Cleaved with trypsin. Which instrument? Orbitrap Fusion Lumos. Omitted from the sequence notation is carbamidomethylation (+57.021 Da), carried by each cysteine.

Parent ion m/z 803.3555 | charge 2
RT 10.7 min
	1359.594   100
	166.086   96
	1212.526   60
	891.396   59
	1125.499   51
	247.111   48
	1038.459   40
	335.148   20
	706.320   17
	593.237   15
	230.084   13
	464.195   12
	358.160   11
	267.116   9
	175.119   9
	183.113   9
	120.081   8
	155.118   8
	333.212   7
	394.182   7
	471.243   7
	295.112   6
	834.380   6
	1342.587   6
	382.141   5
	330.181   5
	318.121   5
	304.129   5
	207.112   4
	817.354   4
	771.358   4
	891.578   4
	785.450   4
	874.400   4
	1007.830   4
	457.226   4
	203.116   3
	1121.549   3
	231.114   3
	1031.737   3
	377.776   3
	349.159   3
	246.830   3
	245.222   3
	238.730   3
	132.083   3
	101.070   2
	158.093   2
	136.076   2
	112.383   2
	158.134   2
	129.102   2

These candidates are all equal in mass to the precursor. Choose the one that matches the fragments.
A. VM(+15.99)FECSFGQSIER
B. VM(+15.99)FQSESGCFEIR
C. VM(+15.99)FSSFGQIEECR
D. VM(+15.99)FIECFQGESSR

The answer is C.

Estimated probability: 0.99
Marked peaks:
175.119 → y1
335.148 → y2
464.195 → y3
593.237 → y4
706.320 → y5
834.380 → y6
891.396 → y7
1038.459 → y8
1125.499 → y9
1212.526 → y10
1359.594 → y11
247.111 → b2
394.182 → b3
158.093 → y1-NH3
318.121 → y2-NH3
817.354 → y6-NH3
1342.587 → y11-NH3
183.113 → b2-CH4SO
330.181 → b3-CH4SO
771.358 → prec-CH4SO++
267.116 → int M(+15.99)F-CO
295.112 → int M(+15.99)F
382.141 → int M(+15.99)FS
101.070 → imm Q
120.081 → imm F